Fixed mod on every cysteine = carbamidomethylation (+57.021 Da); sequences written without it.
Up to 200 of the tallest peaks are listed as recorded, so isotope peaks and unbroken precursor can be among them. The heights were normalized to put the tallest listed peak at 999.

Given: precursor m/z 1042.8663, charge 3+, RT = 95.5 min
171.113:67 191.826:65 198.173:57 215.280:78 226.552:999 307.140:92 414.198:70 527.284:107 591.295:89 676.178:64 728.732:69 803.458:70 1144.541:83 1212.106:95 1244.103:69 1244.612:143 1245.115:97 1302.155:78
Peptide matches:
1. IGADAVIAEGM[Oxidation]ESGGHIGEVTTLVLVNAVCK - 60%
Observed mass: 3125.577 Da
Fragment assignments: 171.113 -> b2, 307.140 -> y2, 527.284 -> b6, 591.295 -> y5, 803.458 -> y7, 1244.103 -> y24²⁺, 1244.612 -> y24²⁺ 13C, 1245.115 -> y24²⁺ 13C2

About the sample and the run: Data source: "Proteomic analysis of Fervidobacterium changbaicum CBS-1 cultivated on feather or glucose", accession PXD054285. Sample: Fervidobacterium changbaicum. Conditions of this sample: strain: CBS-1; genome: CP026721. Digestion enzyme: trypsin. Data were collected on Orbitrap Exploris 480.